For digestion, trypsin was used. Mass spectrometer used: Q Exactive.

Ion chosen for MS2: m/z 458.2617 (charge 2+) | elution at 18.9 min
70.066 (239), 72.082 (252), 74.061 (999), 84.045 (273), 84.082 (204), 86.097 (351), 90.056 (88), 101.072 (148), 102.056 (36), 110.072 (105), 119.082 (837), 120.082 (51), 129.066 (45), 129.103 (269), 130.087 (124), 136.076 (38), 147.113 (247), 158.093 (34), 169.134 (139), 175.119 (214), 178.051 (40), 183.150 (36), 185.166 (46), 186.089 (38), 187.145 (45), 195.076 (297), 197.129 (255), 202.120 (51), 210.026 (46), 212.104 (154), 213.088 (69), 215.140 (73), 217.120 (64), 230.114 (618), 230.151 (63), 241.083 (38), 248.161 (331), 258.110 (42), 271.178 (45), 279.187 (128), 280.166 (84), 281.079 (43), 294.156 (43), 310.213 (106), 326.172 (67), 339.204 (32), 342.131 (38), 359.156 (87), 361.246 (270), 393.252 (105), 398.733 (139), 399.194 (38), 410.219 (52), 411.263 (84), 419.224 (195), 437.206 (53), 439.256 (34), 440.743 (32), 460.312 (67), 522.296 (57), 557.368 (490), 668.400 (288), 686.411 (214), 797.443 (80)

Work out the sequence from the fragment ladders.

Given a precursor m/z of 458.2617 and a charge of 2+, the neutral mass equals 914.509 Da.

With water plus a proton (19.018) as the starting point, the y ladder from the C-terminus reads:
y1 147.113: +128.095 = K
y2 248.161: +101.048 = T
y3 361.246: +113.085 = L/I
y4 460.312: +99.066 = V
y5 557.368: +97.056 = P
y6 686.411: +129.043 = E
MH+ - last y ion: 229.11 = a gap that fits Q + T (order open)

b series from the N-terminal end, starting value H+ (1.007):
b2 230.114: +229.107 = a gap that fits Q + T (order open)
b3 359.156: +129.042 = E

These singly charged ions give only part of the sequence: <229.107>EPVLTK. L is written for L/I.

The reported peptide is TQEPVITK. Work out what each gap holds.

229.107: TQ, 229.106 by calculation
Whole peptide: calculated 914.507 Da, measured 914.509.

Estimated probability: 99%
Ions assigned: 147.113 = y1 +K; 248.161 = y2 +T; 361.246 = y3 +I; 460.312 = y4 +V; 557.368 = y5 +P; 279.187 = y5++; 686.411 = y6 +E; 230.114 = b2 +TQ; 359.156 = b3 +E; 129.103 = y1-H2O; 130.087 = y1-NH3; 230.151 = y2-H2O; 668.400 = y6-H2O; 797.443 = y7-NH3; 398.733 = y7-H2O++; 212.104 = b2-H2O; 213.088 = b2-NH3; 342.131 = b3-NH3; 74.061 = a1; 202.120 = a2; 169.134 = internal PV-CO; 187.145 = internal IT-CO; 197.129 = internal PV; 215.140 = internal IT; 258.110 = internal QE; 310.213 = internal PVI; 326.172 = internal EPV; 411.263 = internal PVIT; 439.256 = internal EPVI; 70.066 = immonium P; 72.082 = immonium V; 84.045 = immonium E-H2O; 84.082 = immonium K-NH3; 86.097 = immonium L/I; 101.072 = immonium Q; 102.056 = immonium E